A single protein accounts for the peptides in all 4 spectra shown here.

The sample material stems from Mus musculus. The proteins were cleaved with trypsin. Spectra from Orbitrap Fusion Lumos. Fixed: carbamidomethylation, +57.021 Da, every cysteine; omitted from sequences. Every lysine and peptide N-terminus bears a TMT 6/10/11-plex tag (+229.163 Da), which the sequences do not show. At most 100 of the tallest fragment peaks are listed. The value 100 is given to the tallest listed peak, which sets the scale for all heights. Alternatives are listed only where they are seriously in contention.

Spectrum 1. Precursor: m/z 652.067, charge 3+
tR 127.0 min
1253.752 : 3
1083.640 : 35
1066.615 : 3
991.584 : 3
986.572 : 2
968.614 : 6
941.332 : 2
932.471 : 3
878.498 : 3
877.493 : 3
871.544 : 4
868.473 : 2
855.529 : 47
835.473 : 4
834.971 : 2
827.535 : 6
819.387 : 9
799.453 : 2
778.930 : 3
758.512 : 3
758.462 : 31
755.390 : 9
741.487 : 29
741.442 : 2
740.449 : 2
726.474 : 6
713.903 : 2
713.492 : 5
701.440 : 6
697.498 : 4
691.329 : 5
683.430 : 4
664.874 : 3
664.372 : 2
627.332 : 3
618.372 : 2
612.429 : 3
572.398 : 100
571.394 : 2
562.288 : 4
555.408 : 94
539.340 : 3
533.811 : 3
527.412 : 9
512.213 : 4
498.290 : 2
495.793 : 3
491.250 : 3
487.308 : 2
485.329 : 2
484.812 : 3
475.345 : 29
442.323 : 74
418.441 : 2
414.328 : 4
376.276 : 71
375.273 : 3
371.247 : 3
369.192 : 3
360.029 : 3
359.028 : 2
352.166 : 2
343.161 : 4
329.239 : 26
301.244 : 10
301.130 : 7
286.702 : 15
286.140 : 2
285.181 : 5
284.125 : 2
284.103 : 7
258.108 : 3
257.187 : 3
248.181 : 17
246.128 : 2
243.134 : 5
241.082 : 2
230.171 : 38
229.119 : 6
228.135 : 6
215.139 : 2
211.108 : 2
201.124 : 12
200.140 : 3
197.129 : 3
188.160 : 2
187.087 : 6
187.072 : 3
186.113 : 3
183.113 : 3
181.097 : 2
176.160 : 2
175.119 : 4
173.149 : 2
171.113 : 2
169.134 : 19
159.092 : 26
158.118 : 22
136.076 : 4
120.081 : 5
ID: VLIWNLDIGEPVK, probability 0.99
Ion assignments: 376.276 (y1), 475.345 (y2), 572.398 (y3), 286.702 (y3(2+)), 701.440 (y4), 758.462 (y5), 871.544 (y6), 986.572 (y7), 329.239 (b1), 442.323 (b2), 555.408 (b3), 741.487 (b4), 855.529 (b5), 968.614 (b6), 1083.640 (b7), 1253.752 (b9), 683.430 (y4-18), 740.449 (y5-18), 741.442 (y5-17), 1066.615 (b7-17), 301.244 (a1), 414.328 (a2), 527.412 (a3), 713.492 (a4), 827.535 (a5), 169.134 (int. PV-28), 171.113 (int. IG), 187.072 (int. GE), 197.129 (int. PV), 200.140 (int. NL-28), 201.124 (int. LD-28), 228.135 (int. NL), 229.119 (int. LD), 284.125 (int. GEP), 286.140 (int. DIG), 301.130 (int. WN), 343.161 (int. NLD), 159.092 (immonium W), 230.171 (whole tag)

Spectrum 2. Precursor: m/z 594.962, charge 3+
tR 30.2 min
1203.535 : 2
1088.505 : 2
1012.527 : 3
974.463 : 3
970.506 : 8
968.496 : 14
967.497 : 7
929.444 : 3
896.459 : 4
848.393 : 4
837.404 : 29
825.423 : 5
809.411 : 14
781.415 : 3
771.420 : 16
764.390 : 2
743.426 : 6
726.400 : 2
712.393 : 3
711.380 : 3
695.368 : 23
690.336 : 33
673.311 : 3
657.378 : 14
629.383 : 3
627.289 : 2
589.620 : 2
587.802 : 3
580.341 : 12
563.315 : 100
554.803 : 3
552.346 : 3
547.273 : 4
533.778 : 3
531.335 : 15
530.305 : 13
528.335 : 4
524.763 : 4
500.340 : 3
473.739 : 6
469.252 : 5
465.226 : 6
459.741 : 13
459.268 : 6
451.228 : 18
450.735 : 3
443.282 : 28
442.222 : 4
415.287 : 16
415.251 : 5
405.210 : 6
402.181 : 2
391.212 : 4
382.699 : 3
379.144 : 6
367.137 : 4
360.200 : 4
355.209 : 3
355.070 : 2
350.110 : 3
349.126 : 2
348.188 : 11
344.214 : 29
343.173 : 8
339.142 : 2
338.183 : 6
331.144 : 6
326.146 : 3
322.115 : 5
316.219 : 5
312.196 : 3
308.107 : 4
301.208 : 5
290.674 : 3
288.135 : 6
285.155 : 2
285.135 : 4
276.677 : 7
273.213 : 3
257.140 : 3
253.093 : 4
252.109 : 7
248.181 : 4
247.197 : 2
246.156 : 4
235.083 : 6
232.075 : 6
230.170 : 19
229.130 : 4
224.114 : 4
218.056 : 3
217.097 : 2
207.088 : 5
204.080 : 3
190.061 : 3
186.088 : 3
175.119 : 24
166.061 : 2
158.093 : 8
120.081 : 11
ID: NVHDNHFCAVNAR, probability 0.99
Ion assignments: 175.119 (y1), 246.156 (y2), 360.200 (y3), 459.268 (y4), 530.305 (y5), 690.336 (y6), 837.404 (y7), 974.463 (y8), 1088.505 (y9), 1203.535 (y10), 344.214 (b1), 443.282 (b2), 580.341 (b3), 290.674 (b3(2+)), 695.368 (b4), 348.188 (b4(2+)), 809.411 (b5), 405.210 (b5(2+)), 473.739 (b6(2+)), 547.273 (b7(2+)), 627.289 (b8(2+)), 158.093 (y1-17), 229.130 (y2-17), 343.173 (y3-17), 257.140 (y5-17(2+)), 673.311 (y6-17), 563.315 (b3-17), 929.444 (b6-17), 465.226 (b6-17(2+)), 316.219 (a1), 415.287 (a2), 552.346 (a3), 781.415 (a5), 186.088 (int. NA), 204.080 (int. CA-28), 224.114 (int. NH-28), 232.075 (int. CA), 252.109 (int. NH), 253.093 (int. HD), 285.135 (int. HF), 285.155 (int. AVN), 308.107 (int. FC), 331.144 (int. CAV), 367.137 (int. HDN), 379.144 (int. FCA), 120.081 (immonium F), 230.170 (whole tag)

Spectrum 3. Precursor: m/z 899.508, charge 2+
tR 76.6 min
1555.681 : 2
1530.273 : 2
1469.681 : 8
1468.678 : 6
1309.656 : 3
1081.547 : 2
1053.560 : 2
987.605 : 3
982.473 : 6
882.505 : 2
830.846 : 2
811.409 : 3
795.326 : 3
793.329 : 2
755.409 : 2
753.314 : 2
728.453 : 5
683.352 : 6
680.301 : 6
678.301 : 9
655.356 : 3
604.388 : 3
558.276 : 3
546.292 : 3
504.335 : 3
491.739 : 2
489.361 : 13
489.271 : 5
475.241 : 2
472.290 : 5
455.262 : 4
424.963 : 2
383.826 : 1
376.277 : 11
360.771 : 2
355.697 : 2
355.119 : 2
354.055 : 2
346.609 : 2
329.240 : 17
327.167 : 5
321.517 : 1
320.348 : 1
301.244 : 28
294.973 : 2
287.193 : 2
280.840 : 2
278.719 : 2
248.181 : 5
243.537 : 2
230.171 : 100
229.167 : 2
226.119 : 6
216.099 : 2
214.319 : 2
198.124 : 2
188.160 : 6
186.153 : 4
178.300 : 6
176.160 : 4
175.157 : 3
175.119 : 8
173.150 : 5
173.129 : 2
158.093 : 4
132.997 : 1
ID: VCGHQGNVLDIK, probability 0.99
Ion assignments: 376.277 (y1), 489.361 (y2), 604.388 (y3), 987.605 (y7), 329.240 (b1), 489.271 (b2), 546.292 (b3), 683.352 (b4), 811.409 (b5), 982.473 (b7), 491.739 (b7(2+)), 1081.547 (b8), 1309.656 (b10), 301.244 (a1), 655.356 (a4), 355.119 (int. CGH), 230.171 (whole tag)

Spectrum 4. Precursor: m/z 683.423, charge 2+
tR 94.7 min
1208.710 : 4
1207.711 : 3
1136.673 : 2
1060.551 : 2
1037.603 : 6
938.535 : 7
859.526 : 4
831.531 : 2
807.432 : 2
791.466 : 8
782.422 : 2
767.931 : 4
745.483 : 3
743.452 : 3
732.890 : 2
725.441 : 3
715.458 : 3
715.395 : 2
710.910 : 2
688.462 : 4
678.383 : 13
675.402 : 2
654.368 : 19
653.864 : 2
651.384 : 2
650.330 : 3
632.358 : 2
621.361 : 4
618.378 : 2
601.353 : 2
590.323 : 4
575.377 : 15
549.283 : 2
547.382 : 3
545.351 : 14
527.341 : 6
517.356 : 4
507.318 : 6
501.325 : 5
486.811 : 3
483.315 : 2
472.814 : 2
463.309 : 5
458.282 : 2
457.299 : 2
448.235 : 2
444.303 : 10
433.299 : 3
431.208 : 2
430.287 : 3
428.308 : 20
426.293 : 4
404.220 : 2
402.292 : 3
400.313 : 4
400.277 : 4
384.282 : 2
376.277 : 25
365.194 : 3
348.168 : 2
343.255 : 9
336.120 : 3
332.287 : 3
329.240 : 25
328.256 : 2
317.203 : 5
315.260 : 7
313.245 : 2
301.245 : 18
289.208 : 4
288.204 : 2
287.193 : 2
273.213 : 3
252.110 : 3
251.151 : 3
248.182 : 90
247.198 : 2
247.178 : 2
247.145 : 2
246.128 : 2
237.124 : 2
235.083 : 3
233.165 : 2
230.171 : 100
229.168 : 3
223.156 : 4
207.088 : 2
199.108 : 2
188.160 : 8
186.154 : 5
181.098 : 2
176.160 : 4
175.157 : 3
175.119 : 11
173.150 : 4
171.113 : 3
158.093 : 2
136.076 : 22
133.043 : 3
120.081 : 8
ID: VVFLGNMK, probability 0.99
Ion assignments: 376.277 (y1), 507.318 (y2), 621.361 (y3), 678.383 (y4), 791.466 (y5), 938.535 (y6), 1037.603 (y7), 329.240 (b1), 428.308 (b2), 575.377 (b3), 688.462 (b4), 745.483 (b5), 859.526 (b6), 301.245 (a1), 400.313 (a2), 547.382 (a3), 831.531 (a6), 120.081 (immonium F), 230.171 (whole tag)

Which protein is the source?
Coronin-2B (Coro2b, Q8BH44).

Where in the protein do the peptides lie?
NVHDNHFCAVNAR (39-51), VCGHQGNVLDIK (83-94), VLIWNLDIGEPVK (162-174), VVFLGNMK (228-235).

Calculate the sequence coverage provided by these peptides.
Together they cover 46 out of 480 residues (10%).